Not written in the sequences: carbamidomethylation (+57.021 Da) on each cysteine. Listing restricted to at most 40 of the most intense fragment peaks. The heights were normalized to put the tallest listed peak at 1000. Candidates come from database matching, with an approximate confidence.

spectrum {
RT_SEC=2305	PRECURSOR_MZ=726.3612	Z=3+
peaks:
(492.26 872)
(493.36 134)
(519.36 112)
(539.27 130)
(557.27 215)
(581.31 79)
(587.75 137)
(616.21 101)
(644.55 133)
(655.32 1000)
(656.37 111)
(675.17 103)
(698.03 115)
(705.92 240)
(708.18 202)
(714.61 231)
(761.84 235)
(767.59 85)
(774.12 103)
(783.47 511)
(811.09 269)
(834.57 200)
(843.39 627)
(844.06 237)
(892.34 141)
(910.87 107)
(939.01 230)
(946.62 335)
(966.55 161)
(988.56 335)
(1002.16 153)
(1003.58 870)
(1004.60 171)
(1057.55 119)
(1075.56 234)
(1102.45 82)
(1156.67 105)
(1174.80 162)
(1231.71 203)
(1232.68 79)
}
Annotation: y4+ (492.26) | y5+ (655.32) | y6+ (783.47) | y7+ (946.62) | y8+ (1003.58) | y9+ (1102.45) | y13++ (767.59) | y14++ (811.09) | y16++ (910.87) | b6+ (557.27) | b7+ (644.55) | b11+ (1075.56) | b12+ (1174.80) | b12++ (587.75) | b13+ (1231.71) | b14++ (698.03) | b15++ (761.84) | b16++ (843.39) | b17++ (892.34) | b12-H2O+ (1156.67) | b16-H2O++ (834.57) | b19++ or y18-H2O++ (1002.16) | y4+ isotope (493.36) | y5+ isotope (656.37) | y8+ isotope (1004.60) | b13+ isotope (1232.68)
Candidates, best first:
#1 VGSITVSSGTWVGYQYPGYR | 90%
Modifications: none; Calculated monoisotopic mass: 2176.0589 Da; Share of listed intensity explained: 75%; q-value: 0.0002; Protein: Beta-crystallin B1 (Crybb1, P02523); Observed mass: 2176.062 Da

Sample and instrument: Source species: Rattus norvegicus. Conditions of this sample: strain: Brown Norway; material: retina. Proteins were subjected to digestion with trypsin. Tandem mass spectra were obtained on LTQ Orbitrap Velos. Fragment tolerance: 0.5 m/z.